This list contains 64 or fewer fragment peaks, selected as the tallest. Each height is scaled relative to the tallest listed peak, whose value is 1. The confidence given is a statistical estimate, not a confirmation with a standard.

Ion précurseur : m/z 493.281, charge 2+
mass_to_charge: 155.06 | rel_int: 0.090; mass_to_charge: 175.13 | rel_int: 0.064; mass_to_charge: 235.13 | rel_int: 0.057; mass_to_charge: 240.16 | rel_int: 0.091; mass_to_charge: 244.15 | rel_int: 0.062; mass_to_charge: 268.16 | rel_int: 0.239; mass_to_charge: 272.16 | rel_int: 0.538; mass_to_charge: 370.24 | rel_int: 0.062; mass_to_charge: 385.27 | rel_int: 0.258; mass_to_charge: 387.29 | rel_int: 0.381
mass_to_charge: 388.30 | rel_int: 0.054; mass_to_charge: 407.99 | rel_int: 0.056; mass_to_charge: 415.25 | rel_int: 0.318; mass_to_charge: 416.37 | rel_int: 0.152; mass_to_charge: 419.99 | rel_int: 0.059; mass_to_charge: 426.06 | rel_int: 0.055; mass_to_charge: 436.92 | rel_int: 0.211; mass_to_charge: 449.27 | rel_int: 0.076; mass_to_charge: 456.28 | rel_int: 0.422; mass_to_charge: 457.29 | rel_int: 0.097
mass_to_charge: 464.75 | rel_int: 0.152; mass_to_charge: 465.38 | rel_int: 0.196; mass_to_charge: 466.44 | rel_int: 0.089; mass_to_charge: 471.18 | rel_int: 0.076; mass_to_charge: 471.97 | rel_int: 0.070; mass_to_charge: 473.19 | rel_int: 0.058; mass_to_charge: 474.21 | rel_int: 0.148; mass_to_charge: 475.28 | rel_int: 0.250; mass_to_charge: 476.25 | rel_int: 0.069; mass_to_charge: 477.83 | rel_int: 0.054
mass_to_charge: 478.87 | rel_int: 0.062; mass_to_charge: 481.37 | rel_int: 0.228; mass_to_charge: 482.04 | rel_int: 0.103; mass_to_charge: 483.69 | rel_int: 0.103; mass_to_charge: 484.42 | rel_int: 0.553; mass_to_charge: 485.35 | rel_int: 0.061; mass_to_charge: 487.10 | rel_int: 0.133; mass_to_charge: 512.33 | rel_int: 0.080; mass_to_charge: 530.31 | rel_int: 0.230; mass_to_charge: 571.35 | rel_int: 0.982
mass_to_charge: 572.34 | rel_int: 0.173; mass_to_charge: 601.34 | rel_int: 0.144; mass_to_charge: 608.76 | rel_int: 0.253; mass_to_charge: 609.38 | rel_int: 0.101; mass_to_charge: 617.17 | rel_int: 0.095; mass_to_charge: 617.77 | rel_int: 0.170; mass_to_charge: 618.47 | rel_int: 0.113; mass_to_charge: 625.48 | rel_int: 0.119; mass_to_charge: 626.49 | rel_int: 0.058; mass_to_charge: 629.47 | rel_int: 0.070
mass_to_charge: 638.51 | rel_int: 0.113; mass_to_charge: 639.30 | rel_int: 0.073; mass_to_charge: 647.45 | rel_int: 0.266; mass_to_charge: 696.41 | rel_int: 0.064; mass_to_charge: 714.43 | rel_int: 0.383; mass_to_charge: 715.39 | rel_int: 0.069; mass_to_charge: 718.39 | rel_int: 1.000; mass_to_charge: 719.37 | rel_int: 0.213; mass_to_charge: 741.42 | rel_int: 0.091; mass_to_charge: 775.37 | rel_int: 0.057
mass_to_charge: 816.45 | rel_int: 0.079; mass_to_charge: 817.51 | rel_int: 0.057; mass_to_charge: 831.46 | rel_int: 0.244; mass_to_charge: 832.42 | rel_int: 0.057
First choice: GPLFDALPR, very high, 99%
Mods: none; Calculated monoisotopic mass: 984.5393 Da; Share of listed intensity explained: 58%; Bond coverage: 8 of 8; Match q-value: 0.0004; Termini: one end was not made by the enzyme
Matched peaks: 175.13: y1, 272.16: y2, 385.27: y3, 456.28: y4, 571.35: y5, 718.39: y6, 831.46: y7, 464.75: y8++, 155.06: b2, 268.16: b3, 415.25: b4, 530.31: b5, 601.34: b6, 714.43: b7, 512.33: b5-H2O, 696.41: b7-H2O, 240.16: a3, 484.42: p-H2O++, 457.29: y4 13C, 572.34: y5 13C, 715.39: b7 13C, 719.37: y6 13C, 832.42: y7 13C

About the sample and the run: Synthetic tryptic peptide pools, 1 h LC gradient, Orbitrap Fusion Lumos, DDA with HCD, ion trap CID, ETD fragmentation methods. Experimental condition: run type: standard; material: synthetic tryptic peptide pool. Fragmentation: CID. Fragment masses are of low resolution, good to about 0.5 m/z. Source: synthetic peptides.